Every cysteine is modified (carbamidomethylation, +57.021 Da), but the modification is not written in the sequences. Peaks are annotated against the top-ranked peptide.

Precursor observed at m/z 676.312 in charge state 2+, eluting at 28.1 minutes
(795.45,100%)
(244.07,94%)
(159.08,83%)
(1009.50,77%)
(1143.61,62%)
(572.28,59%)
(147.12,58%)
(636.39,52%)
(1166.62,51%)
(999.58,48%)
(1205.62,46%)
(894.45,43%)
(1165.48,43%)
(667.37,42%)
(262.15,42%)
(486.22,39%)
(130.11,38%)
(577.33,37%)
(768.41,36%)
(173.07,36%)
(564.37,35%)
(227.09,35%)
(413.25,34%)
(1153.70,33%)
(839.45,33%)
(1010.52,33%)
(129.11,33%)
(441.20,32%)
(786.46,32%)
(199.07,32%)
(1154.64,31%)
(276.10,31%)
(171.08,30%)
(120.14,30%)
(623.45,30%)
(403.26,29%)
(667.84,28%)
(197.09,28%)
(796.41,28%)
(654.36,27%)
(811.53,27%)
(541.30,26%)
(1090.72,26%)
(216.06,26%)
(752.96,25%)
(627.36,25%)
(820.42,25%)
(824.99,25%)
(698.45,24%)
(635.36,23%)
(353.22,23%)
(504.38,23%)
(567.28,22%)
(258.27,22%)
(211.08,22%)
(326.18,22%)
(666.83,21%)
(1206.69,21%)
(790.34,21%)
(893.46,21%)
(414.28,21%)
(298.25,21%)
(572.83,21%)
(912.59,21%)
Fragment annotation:
147.12	y_1
403.26	y_4
504.38	y_5
635.36	y_6
795.45	y_7
894.45	y_8
1009.50	y_9
1165.48	y_11
244.07	b_2
1205.62	b_11
129.11	y_1-H2O
258.27	y_2-NH3
216.06	a_2
667.37	precursor-H2O++
796.41	y_7 13C
1010.52	y_9 13C
1206.69	b_11 13C
Best candidate: WGVDVCMTGAQK (high)
Formula: C57H90N16O18S2; Monoisotopic mass: 1350.6060 Da; Explained intensity: 33%; Cleavages seen: 9 of 11; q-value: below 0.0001; Protein match: Serine--pyruvate transaminase (Nmar_1731, A9A2V0); Residues: 179-190; Protein's organism: Nitrosopumilus maritimus; Neutral mass: 1350.609 Da; Residues whose order the peaks leave open: G9-Q11

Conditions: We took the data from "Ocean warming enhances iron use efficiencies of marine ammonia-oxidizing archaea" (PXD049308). Derived from Nitrosopumilus maritimus SCM1. Sample conditions: strain: SCM1; material: whole cells; medium: trace metal clean medium with 1 mM ammonia. The digestion used trypsin. Spectra from Orbitrap Fusion. The fragment scans are low resolution (about ±0.5 m/z).